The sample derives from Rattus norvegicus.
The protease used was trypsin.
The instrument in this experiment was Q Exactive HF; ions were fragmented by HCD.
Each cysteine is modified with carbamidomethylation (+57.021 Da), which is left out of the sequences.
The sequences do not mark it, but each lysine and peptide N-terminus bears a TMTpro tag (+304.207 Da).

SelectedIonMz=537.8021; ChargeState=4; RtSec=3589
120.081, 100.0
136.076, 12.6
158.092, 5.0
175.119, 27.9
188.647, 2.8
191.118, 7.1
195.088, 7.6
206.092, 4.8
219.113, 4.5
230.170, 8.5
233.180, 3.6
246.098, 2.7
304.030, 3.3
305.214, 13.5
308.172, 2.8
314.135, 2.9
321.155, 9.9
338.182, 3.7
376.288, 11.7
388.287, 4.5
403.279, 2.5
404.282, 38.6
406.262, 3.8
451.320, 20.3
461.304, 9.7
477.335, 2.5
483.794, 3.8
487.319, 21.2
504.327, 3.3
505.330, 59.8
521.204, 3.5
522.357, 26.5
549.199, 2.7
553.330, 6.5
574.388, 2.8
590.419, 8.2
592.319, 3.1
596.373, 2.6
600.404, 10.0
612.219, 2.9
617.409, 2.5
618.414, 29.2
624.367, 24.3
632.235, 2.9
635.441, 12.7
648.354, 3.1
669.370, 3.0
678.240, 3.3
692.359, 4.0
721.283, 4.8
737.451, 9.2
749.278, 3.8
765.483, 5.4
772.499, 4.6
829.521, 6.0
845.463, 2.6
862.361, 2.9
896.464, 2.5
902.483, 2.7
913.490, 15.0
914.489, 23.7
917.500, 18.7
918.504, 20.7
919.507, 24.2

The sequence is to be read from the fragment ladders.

At charge 4+, a precursor m/z of 537.8021 gives a neutral mass of 2147.179 Da.

Reading from the C-terminal end, the y series starts at water plus a proton (19.018):
y1 451.320: +432.302 = K(+304.21)
y2 522.357: +71.037 = A
y3 635.441: +113.084 = L/I
y4 772.499: +137.058 = H
y5 829.521: +57.022 = G
From the final y ion to the full peptide (MH+): 1318.67 = a gap, left open

b ions in order from the N-terminus, measured from a proton (1.007):
b1 404.282: +403.275 = V with the terminal +304.21
b2 505.330: +101.048 = T
b3 618.414: +113.084 = L/I
b4 765.483: +147.069 = F

b 765.483 plus y 829.521 differs from the neutral mass plus two protons by 554.19 = a gap, left open

That gives VTLF[554.19 Da]GHLAK; these steps do not settle the rest. Each L may be isoleucine.

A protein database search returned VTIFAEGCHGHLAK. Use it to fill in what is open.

AEGC[Carbamidomethyl]H weighs 554.191, for the gap of 554.19.
Total: 2147.181 Da calculated, 2147.179 Da from the precursor.

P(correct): 0.99
Annotation: y1 (451.320) | y2 (522.357) | y3 (635.441) | y4 (772.499) | y5 (829.521) | y6++ (483.794) | y8++ (592.319) | y10++ (692.359) | b1 (404.282) | b2 (505.330) | b3 (618.414) | b4 (765.483) | b2-H2O (487.319) | b3-H2O (600.404) | a1 (376.288) | a2 (477.335) | a3 (590.419) | FA-CO internal (191.118) | HG internal (195.088) | FA internal (219.113) | GHL internal (308.172) | imm F (120.081) | whole tag (305.214)